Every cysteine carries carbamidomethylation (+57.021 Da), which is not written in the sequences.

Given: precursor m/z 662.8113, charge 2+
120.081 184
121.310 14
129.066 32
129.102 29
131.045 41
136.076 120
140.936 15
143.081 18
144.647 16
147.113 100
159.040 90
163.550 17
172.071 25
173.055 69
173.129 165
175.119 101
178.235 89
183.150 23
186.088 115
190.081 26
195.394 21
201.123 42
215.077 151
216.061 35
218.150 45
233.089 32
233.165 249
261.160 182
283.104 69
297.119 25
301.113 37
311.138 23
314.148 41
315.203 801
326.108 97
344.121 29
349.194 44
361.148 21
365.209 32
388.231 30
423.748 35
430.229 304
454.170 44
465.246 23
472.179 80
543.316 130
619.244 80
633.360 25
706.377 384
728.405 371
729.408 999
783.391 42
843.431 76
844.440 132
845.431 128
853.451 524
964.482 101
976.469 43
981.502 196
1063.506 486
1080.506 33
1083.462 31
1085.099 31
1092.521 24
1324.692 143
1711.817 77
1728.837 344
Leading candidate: [+43.0058]-DGQQFYIDPAK - 80%
Peaks accounted for:
m/z 147.113: y1
m/z 218.150: y2
m/z 315.203: y3
m/z 430.229: y4
m/z 543.316: y5
m/z 706.377: y6
m/z 853.451: y7
m/z 981.502: y8
m/z 159.040: b1
m/z 216.061: b2
m/z 344.121: b3
m/z 472.179: b4
m/z 619.244: b5
m/z 129.102: y1-H2O
m/z 201.123: y2-NH3
m/z 964.482: y8-NH3
m/z 326.108: b3-H2O
m/z 454.170: b4-H2O
m/z 131.045: a1
m/z 186.088: internal-GQ
m/z 311.138: internal-FY
m/z 314.148: internal-GQQ
m/z 120.081: immonium F
m/z 136.076: immonium Y

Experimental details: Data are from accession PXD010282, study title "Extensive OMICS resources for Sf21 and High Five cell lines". The study covers Spodoptera frugiperda and Trichoplusia ni. Recorded for this sample: strain: High Five; material: cells; extract: tryptic peptides, high pH reversed-phase prefractionated; method: MaxQuant Andromeda peak list, HCD FTMS. Digestion enzyme: trypsin. The software merged each recognised isotope cluster into one peak at charge 1.